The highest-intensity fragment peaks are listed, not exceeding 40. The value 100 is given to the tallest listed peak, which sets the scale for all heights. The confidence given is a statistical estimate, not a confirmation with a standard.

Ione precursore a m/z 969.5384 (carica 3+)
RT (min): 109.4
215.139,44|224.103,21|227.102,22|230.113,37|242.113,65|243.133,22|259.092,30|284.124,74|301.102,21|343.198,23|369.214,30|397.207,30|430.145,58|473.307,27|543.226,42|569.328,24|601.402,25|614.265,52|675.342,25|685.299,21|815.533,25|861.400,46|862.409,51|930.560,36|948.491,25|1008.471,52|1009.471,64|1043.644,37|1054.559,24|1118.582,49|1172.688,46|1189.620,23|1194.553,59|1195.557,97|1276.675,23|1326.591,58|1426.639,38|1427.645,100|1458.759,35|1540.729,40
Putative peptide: GTTITLVLKEEASDYLELDTIKNLVK
Probability: 0.90
Modified residues: none
Mass error: +1.2 ppm
Explained intensity: 21%
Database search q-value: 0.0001
Residues whose order the peaks leave open: G1-L8, K9-D14, Y15-L16, T20-I21, N23-K26
Ion assignments: 473.31 y4, 601.40 y5, 815.53 y7, 930.56 y8, 1043.64 y9, 1172.69 y10, 1054.56 y18(2+), 1458.76 b14, 242.11 b3-18, 569.33 b6-18

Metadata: The sample was obtained from Homo sapiens. The study examines how stable lentiviral overexpression of HDAC5 changes the proteome of four urothelial carcinoma cell lines (RT112, VM-Cub-1, SW1710, UM-UC-3), each compared with its vector-only control. A benign immortalized urothelial cell line (HBLAK) with vector only was included as a non-cancerous reference. The sample: strain: HBLAK; material: cultured cells; genotype: empty vector control; health: benign urothelial; medium: CnT-Prime epithelial culture medium. Digestion protease: trypsin. Instrument used: Q Exactive. Fragmentation used: HCD.